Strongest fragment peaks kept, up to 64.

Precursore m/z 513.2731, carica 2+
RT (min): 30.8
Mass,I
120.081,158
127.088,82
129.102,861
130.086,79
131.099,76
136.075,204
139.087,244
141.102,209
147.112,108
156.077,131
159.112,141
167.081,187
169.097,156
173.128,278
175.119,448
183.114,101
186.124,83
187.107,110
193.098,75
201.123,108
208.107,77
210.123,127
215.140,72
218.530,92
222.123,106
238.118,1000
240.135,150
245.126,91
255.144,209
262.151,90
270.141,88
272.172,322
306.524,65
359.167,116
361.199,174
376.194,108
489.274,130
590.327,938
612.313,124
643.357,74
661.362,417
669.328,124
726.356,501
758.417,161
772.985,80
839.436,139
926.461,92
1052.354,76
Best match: VSLGGPNEPR
Confidence: 99%
Molecular formula: C43H72N14O15 | Matched intensity: 25% | Bond coverage: 7 of 9 | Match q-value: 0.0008 | Peptide ends: one end was not made by the enzyme | Order not shown by the fragments: P6-E8
Identified fragments: 726.356: y7; 175.119: y1; 272.172: y2; 255.144: y2-NH3; 169.097: b2-H2O; 159.112: a2; 839.436: y8; 669.328: y6; 612.313: y5; 187.107: b2; 926.461: y9

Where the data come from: Recorded for this sample: material: conidial surface peptides (trypsin shaving); medium: potato dextrose agar. Proteolytic enzyme: trypsin. Spectra from Q Exactive HF.